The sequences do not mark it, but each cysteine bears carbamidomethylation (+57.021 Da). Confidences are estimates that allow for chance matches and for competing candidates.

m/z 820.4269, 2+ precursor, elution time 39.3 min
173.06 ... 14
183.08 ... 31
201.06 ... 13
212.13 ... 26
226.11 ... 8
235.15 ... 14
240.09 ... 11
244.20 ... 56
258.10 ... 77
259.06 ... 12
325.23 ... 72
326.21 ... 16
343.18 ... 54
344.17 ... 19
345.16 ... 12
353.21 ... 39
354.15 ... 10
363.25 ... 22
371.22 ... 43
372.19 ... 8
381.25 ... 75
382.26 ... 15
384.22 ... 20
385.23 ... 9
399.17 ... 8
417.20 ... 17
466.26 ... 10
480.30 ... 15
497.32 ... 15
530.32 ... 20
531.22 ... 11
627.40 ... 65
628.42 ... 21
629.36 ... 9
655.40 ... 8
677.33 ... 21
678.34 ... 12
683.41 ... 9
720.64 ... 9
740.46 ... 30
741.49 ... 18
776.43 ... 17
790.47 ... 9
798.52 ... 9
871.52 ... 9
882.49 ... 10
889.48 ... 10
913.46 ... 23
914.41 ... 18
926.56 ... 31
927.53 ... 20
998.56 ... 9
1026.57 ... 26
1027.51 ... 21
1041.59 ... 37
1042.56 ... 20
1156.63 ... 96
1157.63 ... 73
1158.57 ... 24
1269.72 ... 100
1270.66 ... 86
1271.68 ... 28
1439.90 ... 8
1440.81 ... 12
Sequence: EAGIIDDWIFVHPK [0.99]
Mods: none | Chemical formula: C78H114N18O21 | Calculated mass: 1638.8406 Da | Precursor error: -0.8 ppm | Backbone bonds with an ion: 11 of 13 | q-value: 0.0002 | Measured neutral mass: 1638.839 Da
Labelled peaks:
173.06 ... 14 "a2"
183.08 ... 31 "b2-H2O"
201.06 ... 13 "b2"
212.13 ... 26 "?"
226.11 ... 8 "y2-H2O"
235.15 ... 14 "?"
240.09 ... 11 "b3-H2O"
244.20 ... 56 "y2"
258.10 ... 77 "b3"
259.06 ... 12 "?"
325.23 ... 72 "?"
326.21 ... 16 "?"
343.18 ... 54 "a4"
344.17 ... 19 "?"
345.16 ... 12 "?"
353.21 ... 39 "b4-H2O"
354.15 ... 10 "b4-H2O M+1"
363.25 ... 22 "y3-H2O"
371.22 ... 43 "b4"
372.19 ... 8 "b4 M+1"
381.25 ... 75 "y3"
382.26 ... 15 "y3 M+1"
384.22 ... 20 "?"
385.23 ... 9 "?"
399.17 ... 8 "?"
417.20 ... 17 "?"
466.26 ... 10 "b5-H2O"
480.30 ... 15 "y4"
497.32 ... 15 "?"
530.32 ... 20 "?"
531.22 ... 11 "?"
627.40 ... 65 "y5"
628.42 ... 21 "y5 M+1"
629.36 ... 9 "?"
655.40 ... 8 "?"
677.33 ... 21 "?"
678.34 ... 12 "?"
683.41 ... 9 "?"
720.64 ... 9 "y12 2+"
740.46 ... 30 "y6"
741.49 ... 18 "y6 M+1"
776.43 ... 17 "?"
790.47 ... 9 "?"
798.52 ... 9 "?"
871.52 ... 9 "?"
882.49 ... 10 "b8-H2O"
889.48 ... 10 "?"
913.46 ... 23 "?"
914.41 ... 18 "?"
926.56 ... 31 "y7"
927.53 ... 20 "y7 M+1"
998.56 ... 9 "?"
1026.57 ... 26 "?"
1027.51 ... 21 "?"
1041.59 ... 37 "y8"
1042.56 ... 20 "y8 M+1"
1156.63 ... 96 "y9"
1157.63 ... 73 "y9 M+1"
1158.57 ... 24 "?"
1269.72 ... 100 "y10"
1270.66 ... 86 "y10 M+1"
1271.68 ... 28 "?"
1439.90 ... 8 "y12"
1440.81 ... 12 "?"

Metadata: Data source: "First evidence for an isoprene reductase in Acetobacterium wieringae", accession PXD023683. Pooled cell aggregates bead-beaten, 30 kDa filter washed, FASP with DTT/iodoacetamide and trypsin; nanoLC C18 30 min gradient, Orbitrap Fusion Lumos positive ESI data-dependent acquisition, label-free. Sample conditions: organism: enrichment culture (Acetobacterium wieringae and Comamonas sp.); material: cells; medium: H2/bicarbonate minimal medium; treatment: isoprene; time: 10 days. Peptides were produced with trypsin as the protease. MS/MS on Orbitrap Fusion Lumos, fragmentation by HCD. Low-resolution MS/MS; allow 0.5 m/z on fragment masses.